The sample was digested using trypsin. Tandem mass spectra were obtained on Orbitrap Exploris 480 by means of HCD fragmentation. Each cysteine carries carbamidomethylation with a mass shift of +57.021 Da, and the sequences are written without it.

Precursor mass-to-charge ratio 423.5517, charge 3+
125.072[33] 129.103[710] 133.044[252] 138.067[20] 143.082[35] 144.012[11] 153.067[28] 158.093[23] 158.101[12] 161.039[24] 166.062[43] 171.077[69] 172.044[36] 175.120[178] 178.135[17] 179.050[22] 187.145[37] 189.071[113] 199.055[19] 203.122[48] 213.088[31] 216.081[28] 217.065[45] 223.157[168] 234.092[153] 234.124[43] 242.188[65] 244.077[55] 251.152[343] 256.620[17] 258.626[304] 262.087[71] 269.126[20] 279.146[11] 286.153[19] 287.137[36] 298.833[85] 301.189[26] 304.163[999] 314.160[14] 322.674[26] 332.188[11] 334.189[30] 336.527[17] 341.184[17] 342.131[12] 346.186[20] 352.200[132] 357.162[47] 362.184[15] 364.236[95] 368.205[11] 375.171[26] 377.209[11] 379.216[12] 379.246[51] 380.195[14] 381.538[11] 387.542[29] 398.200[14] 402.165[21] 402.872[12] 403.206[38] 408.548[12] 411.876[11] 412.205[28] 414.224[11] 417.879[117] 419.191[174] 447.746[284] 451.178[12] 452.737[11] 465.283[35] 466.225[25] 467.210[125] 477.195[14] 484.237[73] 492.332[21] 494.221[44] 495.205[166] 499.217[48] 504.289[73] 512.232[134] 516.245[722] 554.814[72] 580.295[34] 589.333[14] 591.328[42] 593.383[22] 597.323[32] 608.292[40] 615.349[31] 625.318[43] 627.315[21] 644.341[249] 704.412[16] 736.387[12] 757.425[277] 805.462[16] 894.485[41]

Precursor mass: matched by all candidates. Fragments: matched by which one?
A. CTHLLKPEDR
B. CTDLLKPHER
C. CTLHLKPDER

Chosen: C (CTLHLKPDER). b and y ions matched: 15 for A, 5 for B and 19 for C.

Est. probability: 99%
Peaks accounted for:
175.120 y1
304.163 y2
419.191 y3
516.245 y4
258.626 y4²⁺
644.341 y5
322.674 y5²⁺
757.425 y6
379.216 y6²⁺
894.485 y7
447.746 y7²⁺
298.833 y7³⁺
504.289 y8²⁺
336.527 y8³⁺
554.814 y9²⁺
262.087 b2
375.171 b3
512.232 b4
256.620 b4²⁺
625.318 b5
377.209 b6²⁺
158.093 y1-NH3
286.153 y2-H2O
287.137 y2-NH3
402.165 y3-NH3
499.217 y4-NH3
627.315 y5-NH3
314.160 y5-NH3²⁺
244.077 b2-H2O
357.162 b3-H2O
494.221 b4-H2O
736.387 b6-NH3
368.205 b6-H2O²⁺
133.044 a1
234.092 a2
484.237 a4
597.323 a5
417.879 parent-NH3³⁺
213.088 int(PD)
223.157 int(LH-CO)
242.188 int(LK)
251.152 int(LH)
334.189 int(TLH-H2O)
341.184 int(KPD)
342.131 int(PDE)
352.200 int(TLH)
364.236 int(LHL)
379.246 int(HLK)
465.283 int(TLHL)
492.332 int(LHLK)